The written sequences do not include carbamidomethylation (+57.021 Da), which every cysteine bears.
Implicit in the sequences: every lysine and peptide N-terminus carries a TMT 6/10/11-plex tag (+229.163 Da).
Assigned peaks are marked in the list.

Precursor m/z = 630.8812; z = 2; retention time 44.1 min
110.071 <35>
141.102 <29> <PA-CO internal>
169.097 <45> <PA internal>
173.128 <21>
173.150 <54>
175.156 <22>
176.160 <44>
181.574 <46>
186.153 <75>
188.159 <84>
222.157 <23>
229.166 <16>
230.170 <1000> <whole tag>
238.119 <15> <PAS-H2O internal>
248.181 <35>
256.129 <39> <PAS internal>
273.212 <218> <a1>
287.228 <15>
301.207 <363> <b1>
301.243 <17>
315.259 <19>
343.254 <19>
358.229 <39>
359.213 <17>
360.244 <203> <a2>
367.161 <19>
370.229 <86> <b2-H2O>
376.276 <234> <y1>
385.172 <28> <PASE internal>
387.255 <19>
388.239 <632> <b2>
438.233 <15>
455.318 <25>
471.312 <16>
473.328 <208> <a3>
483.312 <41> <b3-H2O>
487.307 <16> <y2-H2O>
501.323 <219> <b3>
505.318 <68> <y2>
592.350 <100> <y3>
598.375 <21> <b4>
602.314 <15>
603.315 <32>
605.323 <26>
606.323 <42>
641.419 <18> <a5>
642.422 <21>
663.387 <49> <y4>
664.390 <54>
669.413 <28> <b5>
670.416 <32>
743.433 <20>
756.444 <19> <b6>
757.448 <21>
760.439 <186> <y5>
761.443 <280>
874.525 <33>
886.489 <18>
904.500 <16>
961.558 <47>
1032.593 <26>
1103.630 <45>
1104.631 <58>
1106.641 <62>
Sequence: ASLPASEK (high)
Molecular formula: C50[13C]8H99N11[15N]2O17 | Cleavages seen: 7 of 7 | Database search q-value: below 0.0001 | Protein match: G protein-regulated inducer of neurite outgrowth 1 (Gprin1, Q3UNH4) | Protein positions: 467-474 | Species: Mus musculus | Order taken from the database: none

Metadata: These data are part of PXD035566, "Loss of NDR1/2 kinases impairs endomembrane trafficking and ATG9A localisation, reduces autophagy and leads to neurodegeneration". The analysed material came from Mus musculus. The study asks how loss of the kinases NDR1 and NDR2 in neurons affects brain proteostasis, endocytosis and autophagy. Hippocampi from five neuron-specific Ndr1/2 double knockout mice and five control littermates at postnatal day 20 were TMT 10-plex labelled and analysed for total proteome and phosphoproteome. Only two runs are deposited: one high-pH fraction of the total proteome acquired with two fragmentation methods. Sample conditions: strain: C57BL/6J background; material: hippocampus; time: postnatal day 20; extract: total proteome (phospho-enrichment flow-through), high-pH reversed-phase fraction; tmt mix: 5 control and 5 Ndr1/2 double knockout hippocampi; fraction: high-pH fraction 4. Digestion was done with trypsin. Fragmentation by HCD; spectra measured on Orbitrap Eclipse.